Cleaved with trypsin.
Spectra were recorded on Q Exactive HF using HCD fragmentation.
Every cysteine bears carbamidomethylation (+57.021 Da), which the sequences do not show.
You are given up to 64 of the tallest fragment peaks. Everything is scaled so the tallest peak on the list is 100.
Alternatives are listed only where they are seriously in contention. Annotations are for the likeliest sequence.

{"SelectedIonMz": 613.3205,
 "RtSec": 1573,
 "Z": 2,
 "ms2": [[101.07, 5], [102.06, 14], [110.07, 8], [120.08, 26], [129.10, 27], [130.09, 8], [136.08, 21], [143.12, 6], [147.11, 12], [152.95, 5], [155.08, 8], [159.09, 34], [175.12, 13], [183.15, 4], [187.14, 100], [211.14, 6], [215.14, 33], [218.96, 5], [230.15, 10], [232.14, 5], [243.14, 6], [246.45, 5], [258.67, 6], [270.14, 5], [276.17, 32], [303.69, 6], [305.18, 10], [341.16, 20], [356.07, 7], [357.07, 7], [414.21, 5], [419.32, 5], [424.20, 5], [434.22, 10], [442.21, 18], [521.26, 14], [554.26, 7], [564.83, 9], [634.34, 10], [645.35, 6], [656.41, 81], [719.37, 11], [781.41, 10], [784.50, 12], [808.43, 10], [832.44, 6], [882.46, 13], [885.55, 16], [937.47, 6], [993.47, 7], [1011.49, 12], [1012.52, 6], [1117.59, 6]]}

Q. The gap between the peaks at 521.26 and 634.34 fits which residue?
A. Gap of 113.08 observed, consistent with residue mass 113.08 for leucine or isoleucine (L/I).

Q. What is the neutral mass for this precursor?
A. 1224.626 Da, obtained as 2 × (m/z − 1.00728).

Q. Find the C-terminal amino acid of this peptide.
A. K, lysine.

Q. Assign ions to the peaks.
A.
147.11 → y1 +K
305.18 → y3 +TG
434.22 → y4 +E
521.26 → y5 +S
634.34 → y6 +I
781.41 → y7 +F
882.46 → y8 +T
1011.49 → y9 +E
215.14 → b2 +TL
129.10 → y1-18
130.09 → y1-17
187.14 → a2
102.06 → imm E
120.08 → imm F

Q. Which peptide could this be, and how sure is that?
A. TLETFISETGK [confident]

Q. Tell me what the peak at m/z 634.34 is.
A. Ion: y6. m/z: 634.34. Corresponds to the last 6 residues (ISETGK), charge 1+.

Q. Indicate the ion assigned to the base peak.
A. m/z 187.14, ion a2, the first 2 residues (TL), charge 1+, minus CO.